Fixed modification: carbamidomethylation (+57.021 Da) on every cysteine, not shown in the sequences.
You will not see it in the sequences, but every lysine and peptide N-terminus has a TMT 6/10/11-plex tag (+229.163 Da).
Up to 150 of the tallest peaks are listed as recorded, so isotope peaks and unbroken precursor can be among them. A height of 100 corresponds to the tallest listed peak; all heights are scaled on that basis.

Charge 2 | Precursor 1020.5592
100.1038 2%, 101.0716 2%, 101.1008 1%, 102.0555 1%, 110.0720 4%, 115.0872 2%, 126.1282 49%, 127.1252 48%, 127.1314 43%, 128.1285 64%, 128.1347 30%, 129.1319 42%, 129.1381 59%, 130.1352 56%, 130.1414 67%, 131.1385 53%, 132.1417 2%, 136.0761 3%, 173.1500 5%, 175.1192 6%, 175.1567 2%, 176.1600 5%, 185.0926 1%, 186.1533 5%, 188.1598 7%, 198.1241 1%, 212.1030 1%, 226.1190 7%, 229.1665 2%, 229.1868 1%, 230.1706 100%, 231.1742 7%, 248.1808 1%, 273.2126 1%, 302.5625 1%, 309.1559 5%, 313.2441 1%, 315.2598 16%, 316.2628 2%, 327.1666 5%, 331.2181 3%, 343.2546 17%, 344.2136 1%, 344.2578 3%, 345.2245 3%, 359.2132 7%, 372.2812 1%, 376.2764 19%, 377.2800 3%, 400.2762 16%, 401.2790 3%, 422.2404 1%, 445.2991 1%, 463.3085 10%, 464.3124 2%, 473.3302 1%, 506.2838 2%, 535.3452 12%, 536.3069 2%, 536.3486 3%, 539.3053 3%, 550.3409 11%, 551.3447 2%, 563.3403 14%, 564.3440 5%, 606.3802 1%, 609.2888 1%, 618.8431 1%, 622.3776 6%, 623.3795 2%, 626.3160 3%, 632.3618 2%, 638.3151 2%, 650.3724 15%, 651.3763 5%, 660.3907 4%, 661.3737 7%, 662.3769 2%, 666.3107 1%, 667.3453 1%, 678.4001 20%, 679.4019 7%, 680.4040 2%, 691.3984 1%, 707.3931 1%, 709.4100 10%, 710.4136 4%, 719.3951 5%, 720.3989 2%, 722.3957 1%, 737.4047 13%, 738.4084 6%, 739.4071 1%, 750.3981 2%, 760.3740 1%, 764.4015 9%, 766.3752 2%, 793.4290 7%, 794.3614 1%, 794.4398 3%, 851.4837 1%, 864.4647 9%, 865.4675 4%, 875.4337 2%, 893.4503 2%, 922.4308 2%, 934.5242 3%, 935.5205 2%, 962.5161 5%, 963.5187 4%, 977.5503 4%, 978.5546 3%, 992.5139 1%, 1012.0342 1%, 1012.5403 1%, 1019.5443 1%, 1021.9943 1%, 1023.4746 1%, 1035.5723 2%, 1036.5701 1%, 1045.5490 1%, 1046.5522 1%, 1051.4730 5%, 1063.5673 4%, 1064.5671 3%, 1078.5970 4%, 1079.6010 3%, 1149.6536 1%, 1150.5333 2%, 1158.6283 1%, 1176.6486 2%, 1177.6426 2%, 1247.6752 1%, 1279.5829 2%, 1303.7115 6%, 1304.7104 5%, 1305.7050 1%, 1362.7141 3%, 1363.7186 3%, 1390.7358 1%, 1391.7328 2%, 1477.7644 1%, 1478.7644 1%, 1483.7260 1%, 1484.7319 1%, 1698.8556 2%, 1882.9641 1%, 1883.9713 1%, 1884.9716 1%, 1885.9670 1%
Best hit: IGYSSPQTLADQSSK - 99%
Modified residues: only the fixed ones; Precursor mass error: +4.8 ppm; Matched intensity: 88%; Cleavages seen: 13 of 14; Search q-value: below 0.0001; Residues whose order the peaks leave open: P6-Q7
What each peak is: {"101.07": "imm Q", "126.13": "reporter ion", "127.13": "reporter ion", "127.13": "reporter ion", "128.13": "reporter ion", "128.13": "reporter ion", "129.13": "reporter ion", "129.14": "reporter ion", "130.14": "reporter ion", "130.14": "reporter ion", "131.14": "reporter ion", "132.14": "reporter ion isotope", "136.08": "imm Y", "185.09": "internal-SP", "198.12": "internal-PQ-CO", "226.12": "internal-PQ", "230.17": "intact tag", "231.17": "intact tag isotope", "309.16": "internal-PQT-H2O", "315.26": "a1", "316.26": "a1 isotope", "327.17": "internal-PQT", "343.25": "b1", "344.26": "b1 isotope", "372.28": "a2", "376.28": "y1", "377.28": "y1 isotope", "400.28": "b2", "401.28": "b2 isotope", "445.30": "y2-H2O", "463.31": "y2", "464.31": "y2 isotope", "535.35": "a3", "536.35": "a3 isotope", "550.34": "y3", "551.34": "y3 isotope", "563.34": "b3", "564.34": "b3 isotope", "622.38": "a4", "623.38": "a4 isotope", "626.32": "internal-PQTLAD", "632.36": "b4-H2O", "650.37": "b4", "651.38": "b4 isotope", "660.39": "y4-H2O", "661.37": "y4-NH3", "662.38": "y4-NH3 isotope", "678.40": "y4", "679.40": "y4 isotope", "680.40": "y4 2nd isotope", "709.41": "a5", "710.41": "a5 isotope", "719.40": "b5-H2O", "720.40": "b5-H2O isotope", "737.40": "b5", "738.41": "b5 isotope", "739.41": "b5 2nd isotope", "793.43": "y5", "864.46": "y6", "865.47": "y6 isotope", "934.52": "a7", "935.52": "a7 isotope", "962.52": "b7", "963.52": "b7 isotope", "977.55": "y7", "978.55": "y7 isotope", "1012.03": "precursor-NH3(2+)", "1012.54": "precursor-NH3(2+) isotope", "1035.57": "a8", "1036.57": "a8 isotope", "1045.55": "b8-H2O", "1046.55": "b8-H2O isotope", "1063.57": "b8", "1064.57": "b8 isotope", "1078.60": "y8", "1079.60": "y8 isotope", "1158.63": "b9-H2O", "1176.65": "b9", "1177.64": "b9 isotope", "1247.68": "b10", "1303.71": "y10", "1304.71": "y10 isotope", "1305.71": "y10 2nd isotope", "1362.71": "b11", "1363.72": "b11 isotope", "1390.74": "y11", "1391.73": "y11 isotope", "1477.76": "y12", "1478.76": "y12 isotope"}

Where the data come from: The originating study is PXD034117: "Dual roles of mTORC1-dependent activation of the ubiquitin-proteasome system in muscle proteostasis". Sample species: Mus musculus. Conditions of this sample: material: skeletal muscle. The peptides result from digestion with trypsin. These spectra were measured on Q Exactive HF.